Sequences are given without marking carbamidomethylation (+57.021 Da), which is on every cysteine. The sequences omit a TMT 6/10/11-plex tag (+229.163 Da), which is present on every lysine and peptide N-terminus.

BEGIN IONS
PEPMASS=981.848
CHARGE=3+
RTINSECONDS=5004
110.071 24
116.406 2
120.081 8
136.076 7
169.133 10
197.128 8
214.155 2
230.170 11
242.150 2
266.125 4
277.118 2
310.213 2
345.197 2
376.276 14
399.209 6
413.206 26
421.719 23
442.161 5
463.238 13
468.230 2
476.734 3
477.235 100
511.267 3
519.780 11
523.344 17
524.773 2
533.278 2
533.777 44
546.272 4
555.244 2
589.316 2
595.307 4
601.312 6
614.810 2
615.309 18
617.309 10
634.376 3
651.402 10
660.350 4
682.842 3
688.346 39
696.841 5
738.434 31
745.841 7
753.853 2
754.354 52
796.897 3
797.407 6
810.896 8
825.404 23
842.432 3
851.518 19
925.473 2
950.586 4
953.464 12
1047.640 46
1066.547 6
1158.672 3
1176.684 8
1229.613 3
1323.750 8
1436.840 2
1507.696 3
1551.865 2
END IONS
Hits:
1. DNSAAHQIYYDLFEPVLSQFK (prob. 0.99)
Theoretical neutral mass: 2942.5220 Da
Intensity explained: 88%
Bond coverage: 19 of 20
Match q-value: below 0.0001
Protein's organism: Mus musculus
Precursor neutral mass: 2942.522 Da
Stretches of unproven order: N2-S3
Fragment assignments:
mz,ion
110.071,H immonium
120.081,F immonium
136.076,Y immonium
169.133,internal PV-CO
197.128,internal PV
214.155,internal QI-CO
230.170,whole tag
242.150,internal QI
266.125,internal HQ
277.118,internal FE
310.213,internal PVL
345.197,b1
376.276,y1
413.206,b6++
442.161,internal YYD
468.230,b7-H2O++
477.235,b7++
523.344,y2
524.773,b8-H2O++
533.777,b8++
546.272,b3
555.244,internal IYYD
589.316,a4
615.309,b9++
617.309,b4
634.376,y3-NH3
651.402,y3
660.350,a5
688.346,b5
696.841,b10++
738.434,y4
745.841,b11-NH3++
754.354,b11++
797.407,a6
810.896,b12++
825.404,b6
851.518,y5
925.473,a7
950.586,y6
953.464,b7
1047.640,y7
1066.547,b8
1158.672,y8-H2O
1176.684,y8
1229.613,b9
1323.750,y9
1436.840,y10
1507.696,b11
1551.865,y11

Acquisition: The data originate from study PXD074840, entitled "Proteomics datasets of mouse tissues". Species of origin: Mus musculus. Sample details: strain: C57BL/6N; sex: male and female mixed in TMT set. The protease used was trypsin. The spectra come from Orbitrap Exploris 240, and fragmentation was by HCD.